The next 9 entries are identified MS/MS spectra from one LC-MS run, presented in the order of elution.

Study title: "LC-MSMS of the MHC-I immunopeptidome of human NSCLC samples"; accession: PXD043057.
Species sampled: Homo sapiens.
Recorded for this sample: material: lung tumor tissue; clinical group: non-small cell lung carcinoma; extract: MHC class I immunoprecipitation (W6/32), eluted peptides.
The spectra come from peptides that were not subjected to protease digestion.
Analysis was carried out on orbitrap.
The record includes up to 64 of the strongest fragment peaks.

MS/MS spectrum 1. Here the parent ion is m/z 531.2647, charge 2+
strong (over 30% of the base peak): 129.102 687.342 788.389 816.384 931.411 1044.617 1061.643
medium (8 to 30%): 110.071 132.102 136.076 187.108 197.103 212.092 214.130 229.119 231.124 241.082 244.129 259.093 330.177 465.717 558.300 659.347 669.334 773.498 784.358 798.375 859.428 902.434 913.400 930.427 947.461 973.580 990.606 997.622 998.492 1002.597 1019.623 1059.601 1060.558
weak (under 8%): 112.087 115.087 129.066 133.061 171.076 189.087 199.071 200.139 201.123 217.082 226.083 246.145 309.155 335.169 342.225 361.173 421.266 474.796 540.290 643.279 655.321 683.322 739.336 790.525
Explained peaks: 112.087 = imm(R-NH3); 132.102 = y1; 197.103 = b2-NH3; 214.130 = b2; 229.119 = y2-NH3; 246.145 = y2; 335.169 = b6-H2O²⁺; 342.225 = b3; 465.717 = b8²⁺; 540.290 = b5-H2O; 558.300 = b5; 659.347 = a6; 669.334 = b6-H2O; 687.342 = b6; 788.389 = a7; 798.375 = b7-H2O; 816.384 = b7; 902.434 = a8; 913.400 = b8-NH3; 930.427 = b8
Putative peptide: GRKSEEENL, 99%
Mods: none; Intensity explained: 35%; Protein match: Pleckstrin (PLEK, P08567); Protein positions: 306-314; Taxon: Homo sapiens; Residues the ladder does not order: G1-R2, S4-E5

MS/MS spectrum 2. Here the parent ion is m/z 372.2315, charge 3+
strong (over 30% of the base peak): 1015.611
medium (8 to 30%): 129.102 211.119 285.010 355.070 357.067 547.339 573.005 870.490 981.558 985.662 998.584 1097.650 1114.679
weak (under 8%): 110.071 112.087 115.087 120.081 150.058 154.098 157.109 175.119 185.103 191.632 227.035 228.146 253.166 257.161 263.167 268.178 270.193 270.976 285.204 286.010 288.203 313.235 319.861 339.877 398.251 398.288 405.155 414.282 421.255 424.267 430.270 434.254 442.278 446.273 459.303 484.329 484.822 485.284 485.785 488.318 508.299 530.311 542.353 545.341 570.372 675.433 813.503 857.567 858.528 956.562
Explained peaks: 112.087 = imm(R-NH3); 257.161 = y2-NH3; 268.178 = b2-NH3; 285.204 = b2; 421.255 = b7²⁺; 485.284 = y8-NH3²⁺; 488.318 = y4; 545.341 = y5; 1114.679 = precursor
Putative peptide: KRREGTLRV, 90%
Mods: none; Intensity explained: 11%; Protein match: NFX1-type zinc finger-containing protein 1 (ZNFX1, Q9P2E3); Protein positions: 308-316; Taxon: Homo sapiens; Residues the ladder does not order: K1-R2, R3-E4, T6-L7, R8-V9

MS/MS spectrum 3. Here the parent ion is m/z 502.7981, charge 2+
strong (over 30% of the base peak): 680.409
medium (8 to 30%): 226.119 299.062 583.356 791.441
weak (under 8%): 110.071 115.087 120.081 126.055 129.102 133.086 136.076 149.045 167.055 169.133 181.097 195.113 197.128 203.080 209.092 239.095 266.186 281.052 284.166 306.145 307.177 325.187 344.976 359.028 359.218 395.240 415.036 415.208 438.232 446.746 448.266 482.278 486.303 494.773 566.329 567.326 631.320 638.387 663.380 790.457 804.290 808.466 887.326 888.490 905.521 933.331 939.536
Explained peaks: 169.133 = a2; 195.113 = internal PP; 197.128 = b2; 226.119 = internal PQ; 307.177 = b3-H2O; 325.187 = b3; 448.266 = internal PPPR; 486.303 = y4; 566.329 = y5-NH3; 583.356 = y5; 663.380 = y6-NH3; 680.409 = y6; 790.457 = y7-H2O; 791.441 = y7-NH3; 808.466 = y7; 888.490 = y8-NH3; 905.521 = y8
Putative peptide: VPQPPPRTI, 99%
Mods: none; Intensity explained: 68%; Protein match: PWWP domain-containing protein 2B (PWWP2B, Q6NUJ5); Protein positions: 140-148; Taxon: Homo sapiens; Residues the ladder does not order: P6-I9

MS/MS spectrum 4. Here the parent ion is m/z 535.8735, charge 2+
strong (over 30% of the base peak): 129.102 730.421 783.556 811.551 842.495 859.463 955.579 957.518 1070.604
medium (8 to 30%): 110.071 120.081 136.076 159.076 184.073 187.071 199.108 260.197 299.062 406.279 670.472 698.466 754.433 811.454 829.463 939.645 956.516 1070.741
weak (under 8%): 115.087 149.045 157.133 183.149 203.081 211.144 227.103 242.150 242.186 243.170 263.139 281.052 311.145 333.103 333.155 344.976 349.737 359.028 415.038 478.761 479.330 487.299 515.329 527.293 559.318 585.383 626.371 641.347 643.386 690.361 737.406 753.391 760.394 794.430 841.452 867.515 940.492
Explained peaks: 242.186 = y2-H2O; 243.170 = y2-NH3; 260.197 = y2; 349.737 = b6²⁺; 406.279 = b7²⁺; 585.383 = b5; 670.472 = a6; 698.466 = b6; 783.556 = a7; 811.551 = b7; 939.645 = b8; 1070.741 = precursor
Putative peptide: TRKKALLKL, 90%
Mods: none; Intensity explained: 19%; Protein match: COP9 signalosome complex subunit 1 (GPS1, Q13098); Protein positions: 134-142; Taxon: Homo sapiens; Residues the ladder does not order: T1-A5

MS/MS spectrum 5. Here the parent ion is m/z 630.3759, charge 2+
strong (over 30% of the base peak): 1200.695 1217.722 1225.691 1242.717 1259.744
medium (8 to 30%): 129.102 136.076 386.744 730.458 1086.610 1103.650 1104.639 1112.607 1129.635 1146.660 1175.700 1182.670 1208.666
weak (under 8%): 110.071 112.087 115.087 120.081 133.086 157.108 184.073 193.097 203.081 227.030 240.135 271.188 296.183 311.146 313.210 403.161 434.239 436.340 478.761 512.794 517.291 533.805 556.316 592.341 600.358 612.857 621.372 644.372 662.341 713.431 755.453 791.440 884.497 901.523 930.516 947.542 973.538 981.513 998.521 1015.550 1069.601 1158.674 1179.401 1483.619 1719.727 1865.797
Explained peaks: 112.087 = imm(R-NH3); 120.081 = imm(F); 296.183 = b2-NH3; 313.210 = b2; 386.744 = b5²⁺; 556.316 = b8-NH3²⁺; 621.372 = precursor-H2O²⁺; 644.372 = y5; 755.453 = b5-NH3; 791.440 = y6; 884.497 = b6-NH3; 901.523 = b6; 930.516 = y7-NH3; 947.542 = y7; 1086.610 = y8-NH3; 1103.650 = y8; 1259.744 = precursor
Putative peptide: RRRFRENLI, 90%
Mods: none; Intensity explained: 25%; Protein match: Unconventional myosin-Ic (MYO1C, O00159); Protein positions: 68-76; Taxon: Homo sapiens; Residues the ladder does not order: N7-I9

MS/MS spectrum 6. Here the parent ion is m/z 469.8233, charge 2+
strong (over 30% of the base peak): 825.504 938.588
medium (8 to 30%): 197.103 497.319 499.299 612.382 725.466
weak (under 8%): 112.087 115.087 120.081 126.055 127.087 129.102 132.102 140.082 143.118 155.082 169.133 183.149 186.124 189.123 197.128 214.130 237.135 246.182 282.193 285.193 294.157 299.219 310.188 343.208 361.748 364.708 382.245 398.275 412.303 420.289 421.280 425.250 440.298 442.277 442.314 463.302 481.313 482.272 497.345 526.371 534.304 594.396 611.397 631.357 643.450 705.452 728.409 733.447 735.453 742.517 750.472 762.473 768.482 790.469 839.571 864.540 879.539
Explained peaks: 169.133 = a2; 197.128 = b2; 246.182 = y2; 420.289 = y8²⁺; 463.302 = b5-H2O; 481.313 = b5; 643.450 = y6; 742.517 = y7; 839.571 = y8
Putative peptide: VPVGKVLKV, 90%
Mods: none; Intensity explained: 8%; Protein match: E3 ubiquitin-protein ligase UBR5 (UBR5, O95071); Protein positions: 665-673; Taxon: Homo sapiens; Residues the ladder does not order: G4-K5, V6-L7, K8-V9
Probably co-isolated: GRILGPRGL [z=2] - 132.102 = y1; 189.123 = y2; 214.130 = b2; 440.298 = b4; 442.277 = y4; 497.319 = b5; 499.299 = y5; 612.382 = y6; 725.466 = y7; 750.472 = b7

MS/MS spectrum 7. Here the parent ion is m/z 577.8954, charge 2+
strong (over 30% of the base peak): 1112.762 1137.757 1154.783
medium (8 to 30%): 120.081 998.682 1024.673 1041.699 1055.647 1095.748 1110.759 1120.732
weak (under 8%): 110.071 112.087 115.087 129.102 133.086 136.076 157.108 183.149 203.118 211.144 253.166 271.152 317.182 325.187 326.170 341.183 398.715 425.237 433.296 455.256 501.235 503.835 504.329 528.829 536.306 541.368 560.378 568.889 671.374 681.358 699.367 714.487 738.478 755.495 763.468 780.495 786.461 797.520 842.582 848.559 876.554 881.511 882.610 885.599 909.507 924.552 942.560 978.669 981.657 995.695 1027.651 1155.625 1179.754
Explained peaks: 112.087 = imm(R-NH3); 503.835 = b8-NH3²⁺; 568.889 = precursor-H2O²⁺; 714.487 = y6; 780.495 = b6-NH3; 797.520 = b6; 842.582 = y7; 981.657 = y8-NH3; 998.682 = y8; 1154.783 = precursor
Putative peptide: RRKTVRLLL, 90%
Mods: none; Intensity explained: 30%; Protein match: Lysophosphatidic acid receptor 5 (LPAR5, Q9H1C0); Protein positions: 229-237; Taxon: Homo sapiens; Residues the ladder does not order: T4-R6

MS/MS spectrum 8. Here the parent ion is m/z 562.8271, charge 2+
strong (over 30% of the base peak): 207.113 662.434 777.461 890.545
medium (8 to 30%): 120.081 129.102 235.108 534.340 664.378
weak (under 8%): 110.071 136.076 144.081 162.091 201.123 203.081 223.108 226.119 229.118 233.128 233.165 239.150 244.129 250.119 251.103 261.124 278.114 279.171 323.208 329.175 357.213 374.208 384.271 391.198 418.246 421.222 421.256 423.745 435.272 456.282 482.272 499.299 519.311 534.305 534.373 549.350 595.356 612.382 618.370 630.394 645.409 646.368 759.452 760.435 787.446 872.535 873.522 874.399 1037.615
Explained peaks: 120.081 = imm(F); 201.123 = internal ID-CO; 207.113 = a2; 229.118 = internal ID; 235.108 = b2; 244.129 = internal DK; 279.171 = y2; 323.208 = y5-NH3²⁺; 357.213 = internal IDK; 384.271 = internal KVR; 418.246 = y3-NH3; 423.745 = b7²⁺; 435.272 = y3; 456.282 = internal IDKV; 499.299 = internal DKVR; 519.311 = y8²⁺; 534.340 = y4; 645.409 = y5-NH3; 662.434 = y5; 759.452 = y6-H2O; 760.435 = y6-NH3; 777.461 = y6; 872.535 = y7-H2O; 873.522 = y7-NH3; 890.545 = y7; 1037.615 = y8
Putative peptide: SFIDKVRFL, 99%
Mods: none; Intensity explained: 82%; Residues the ladder does not order: F8-L9

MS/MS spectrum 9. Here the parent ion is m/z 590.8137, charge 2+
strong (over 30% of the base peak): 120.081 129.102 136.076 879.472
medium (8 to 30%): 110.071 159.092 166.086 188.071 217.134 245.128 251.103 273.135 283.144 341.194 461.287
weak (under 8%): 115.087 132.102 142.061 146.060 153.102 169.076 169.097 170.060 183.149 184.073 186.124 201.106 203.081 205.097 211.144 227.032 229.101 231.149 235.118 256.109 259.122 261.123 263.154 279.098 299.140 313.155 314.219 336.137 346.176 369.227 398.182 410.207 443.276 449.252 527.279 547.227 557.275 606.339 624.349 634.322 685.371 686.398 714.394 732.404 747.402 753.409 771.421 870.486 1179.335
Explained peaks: 120.081 = imm(F); 136.076 = imm(Y); 166.086 = y1; 283.144 = a2; 313.155 = y2; 314.219 = internal GKK; 410.207 = y3; 461.287 = internal GKKF; 557.275 = y4; 606.339 = b5-H2O; 624.349 = b5; 685.371 = y5; 753.409 = b6-H2O; 771.421 = b6; 870.486 = y7
Putative peptide: FYGKKFPFF, 99%
Mods: none; Intensity explained: 40%; Protein match: Dedicator of cytokinesis protein 4 (DOCK4, Q8N1I0); Protein positions: 1321-1329; Taxon: Homo sapiens; Residues the ladder does not order: F1-Y2, G3-K4